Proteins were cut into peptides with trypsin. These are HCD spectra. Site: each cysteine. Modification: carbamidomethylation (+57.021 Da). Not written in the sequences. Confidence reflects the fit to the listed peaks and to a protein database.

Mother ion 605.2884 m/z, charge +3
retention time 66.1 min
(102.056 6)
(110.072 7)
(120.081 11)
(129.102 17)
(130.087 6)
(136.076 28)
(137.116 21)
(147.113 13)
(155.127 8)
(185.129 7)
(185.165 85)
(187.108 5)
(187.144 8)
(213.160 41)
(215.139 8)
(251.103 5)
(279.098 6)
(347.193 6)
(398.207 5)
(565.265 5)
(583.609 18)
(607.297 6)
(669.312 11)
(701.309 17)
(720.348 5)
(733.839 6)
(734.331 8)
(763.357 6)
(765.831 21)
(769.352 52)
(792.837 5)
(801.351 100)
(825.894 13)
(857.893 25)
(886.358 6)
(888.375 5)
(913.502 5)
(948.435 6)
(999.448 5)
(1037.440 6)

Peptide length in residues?
15 residues in total.

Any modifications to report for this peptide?
Yes, the peptide is modified: oxidation on M12.

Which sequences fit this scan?
VLAEMREQYEAM[Oxidation]AEK (very likely, 95%)

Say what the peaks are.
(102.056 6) [imm E]
(110.072 7) [n/a]
(120.081 11) [n/a]
(129.102 17) [y1-H2O]
(130.087 6) [y1-NH3]
(136.076 28) [imm Y]
(137.116 21) [n/a]
(147.113 13) [y1]
(155.127 8) [n/a]
(185.129 7) [LA internal]
(185.165 85) [a2]
(187.108 5) [n/a]
(187.144 8) [n/a]
(213.160 41) [b2]
(215.139 8) [n/a]
(251.103 5) [n/a]
(279.098 6) [n/a]
(347.193 6) [y3]
(398.207 5) [n/a]
(565.265 5) [y5]
(583.609 18) [n/a]
(607.297 6) [n/a]
(669.312 11) [y11-CH4SO^2]
(701.309 17) [y11^2]
(720.348 5) [n/a]
(733.839 6) [n/a]
(734.331 8) [b12^2]
(763.357 6) [n/a]
(765.831 21) [y12^2]
(769.352 52) [y13-CH4SO^2]
(792.837 5) [y13-NH3^2]
(801.351 100) [y13^2]
(825.894 13) [y14-CH4SO^2]
(857.893 25) [y14^2]
(886.358 6) [n/a]
(888.375 5) [n/a]
(913.502 5) [n/a]
(948.435 6) [n/a]
(999.448 5) [n/a]
(1037.440 6) [n/a]

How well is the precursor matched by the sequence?
Theory gives m/z 605.2868; the error is then +2.6 ppm.

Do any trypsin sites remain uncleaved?
1, located after R6.